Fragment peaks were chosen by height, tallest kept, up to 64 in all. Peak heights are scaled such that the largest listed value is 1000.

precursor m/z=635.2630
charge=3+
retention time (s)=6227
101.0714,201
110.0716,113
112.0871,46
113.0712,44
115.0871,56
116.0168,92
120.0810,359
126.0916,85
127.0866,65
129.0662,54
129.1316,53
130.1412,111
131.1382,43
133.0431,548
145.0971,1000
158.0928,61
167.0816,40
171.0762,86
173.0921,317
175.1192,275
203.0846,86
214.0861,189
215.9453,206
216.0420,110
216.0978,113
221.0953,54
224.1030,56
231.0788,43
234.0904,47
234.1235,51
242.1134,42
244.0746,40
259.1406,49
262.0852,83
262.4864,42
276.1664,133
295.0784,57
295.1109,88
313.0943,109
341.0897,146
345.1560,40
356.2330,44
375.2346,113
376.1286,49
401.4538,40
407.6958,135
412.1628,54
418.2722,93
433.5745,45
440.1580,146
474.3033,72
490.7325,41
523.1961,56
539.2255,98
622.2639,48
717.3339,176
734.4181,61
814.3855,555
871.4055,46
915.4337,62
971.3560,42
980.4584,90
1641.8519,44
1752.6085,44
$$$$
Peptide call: TAC[Carbamidomethyl]TNFM[Oxidation]M[Oxidation]TPY[Phospho]VVTR 0.99
Mods: carbamidomethylation on C3, oxidation on M7, oxidation on M8 and phosphorylation on Y11
Chemical formula: C77H123N20O28PS3
Theoretical neutral mass: 1902.7715 Da
Precursor mass error: -2.3 ppm
Intensity explained: 66%
Cleavages seen: 8 of 14
Protein's organism: Mus musculus
Neutral mass: 1902.767 Da
Peak annotations:
112.09	imm(R-NH3)
120.08	imm(F)
133.04	imm(C(cam))
145.10	a2
158.09	y1-NH3
173.09	b2
175.12	y1
216.04	imm(Y(ph))
216.10	int(TN)
234.09	int(C[Carbamidomethyl]T-CO)
244.07	int(C[Carbamidomethyl]T-H2O)
259.14	y2-NH3
262.09	int(C[Carbamidomethyl]T)
276.17	y2
295.08	int(M[Oxidation]M[Oxidation])
295.11	int(FM[Oxidation])
313.09	int(PY[Phospho]-CO)
341.09	int(PY[Phospho])
375.23	y3
376.13	int(C[Carbamidomethyl]TN)
407.70	y6++
440.16	int(PY[Phospho]V)
474.30	y4
523.20	int(C[Carbamidomethyl]TNF)
539.23	int(PY[Phospho]VV)
717.33	y5
814.39	y6
915.43	y7

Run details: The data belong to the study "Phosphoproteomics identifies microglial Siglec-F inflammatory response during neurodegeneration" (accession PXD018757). The sample derives from Mus musculus. Digestion of the proteins employed trypsin. The fragmentation method was HCD.